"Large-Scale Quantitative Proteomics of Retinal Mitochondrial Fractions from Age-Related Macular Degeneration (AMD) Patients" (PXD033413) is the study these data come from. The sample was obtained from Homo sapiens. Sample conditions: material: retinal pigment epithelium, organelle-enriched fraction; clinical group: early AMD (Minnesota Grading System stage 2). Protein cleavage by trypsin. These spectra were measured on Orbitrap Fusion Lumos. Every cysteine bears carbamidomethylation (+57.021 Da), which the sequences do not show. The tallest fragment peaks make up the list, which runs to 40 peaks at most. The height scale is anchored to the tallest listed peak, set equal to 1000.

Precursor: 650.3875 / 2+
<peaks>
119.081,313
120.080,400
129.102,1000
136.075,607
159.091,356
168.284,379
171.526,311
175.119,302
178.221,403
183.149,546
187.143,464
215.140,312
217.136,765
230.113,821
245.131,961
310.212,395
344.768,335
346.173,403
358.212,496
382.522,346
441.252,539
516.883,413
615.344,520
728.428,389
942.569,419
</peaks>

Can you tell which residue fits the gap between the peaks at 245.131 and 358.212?
Subtraction gives 113.081, which matches the residue mass of leucine or isoleucine (L/I) (113.084).

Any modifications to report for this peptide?
The answer is no.

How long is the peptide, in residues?
Its length is 12 residues.

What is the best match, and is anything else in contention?
MLITILGTVKPN [99%]

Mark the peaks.
230.11 -> y2 | 615.34 -> y6 | 728.43 -> y7 | 245.13 -> b2 | 358.21 -> b3 | 942.57 -> b9 | 441.25 -> b4-18 | 217.14 -> a2 | 187.14 -> int IT-28 | 215.14 -> int IT

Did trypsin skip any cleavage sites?
No, none.

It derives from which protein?
Galectin-3 (LGALS3, P17931), residues 130 to 141.